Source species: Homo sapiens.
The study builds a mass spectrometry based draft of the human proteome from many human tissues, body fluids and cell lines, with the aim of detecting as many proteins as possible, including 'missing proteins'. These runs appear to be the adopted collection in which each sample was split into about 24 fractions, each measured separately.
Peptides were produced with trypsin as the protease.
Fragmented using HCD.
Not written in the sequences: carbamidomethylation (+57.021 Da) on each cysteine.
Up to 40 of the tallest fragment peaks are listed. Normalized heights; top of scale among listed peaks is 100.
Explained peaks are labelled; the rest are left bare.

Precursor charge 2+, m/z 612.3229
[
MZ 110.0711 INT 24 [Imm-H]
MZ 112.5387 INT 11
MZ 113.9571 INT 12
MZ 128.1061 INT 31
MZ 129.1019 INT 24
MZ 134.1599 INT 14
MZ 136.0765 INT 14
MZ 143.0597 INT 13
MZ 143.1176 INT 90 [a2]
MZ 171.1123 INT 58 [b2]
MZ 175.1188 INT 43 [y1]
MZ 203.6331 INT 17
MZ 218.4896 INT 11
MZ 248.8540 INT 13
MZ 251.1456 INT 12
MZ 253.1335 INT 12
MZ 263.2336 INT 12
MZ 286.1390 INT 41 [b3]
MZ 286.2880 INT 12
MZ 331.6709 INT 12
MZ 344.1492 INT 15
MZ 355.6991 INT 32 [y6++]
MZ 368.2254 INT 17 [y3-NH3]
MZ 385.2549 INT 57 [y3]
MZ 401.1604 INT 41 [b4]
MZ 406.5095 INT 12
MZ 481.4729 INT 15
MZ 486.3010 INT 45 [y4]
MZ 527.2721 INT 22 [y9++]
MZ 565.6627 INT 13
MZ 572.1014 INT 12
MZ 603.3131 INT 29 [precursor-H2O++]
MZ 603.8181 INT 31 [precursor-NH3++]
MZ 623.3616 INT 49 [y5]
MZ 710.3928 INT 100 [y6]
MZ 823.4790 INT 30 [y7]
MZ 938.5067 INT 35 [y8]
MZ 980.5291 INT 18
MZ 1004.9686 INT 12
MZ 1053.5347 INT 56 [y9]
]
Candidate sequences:
* GLDDLSHTPLR (confidence 0.99)
Elemental formula: C52H86N16O18
Precursor error: +0.5 ppm
Share of listed intensity explained: 72%
Bond coverage: 8 of 10
Species: Homo sapiens
Measured neutral mass: 1222.631 Da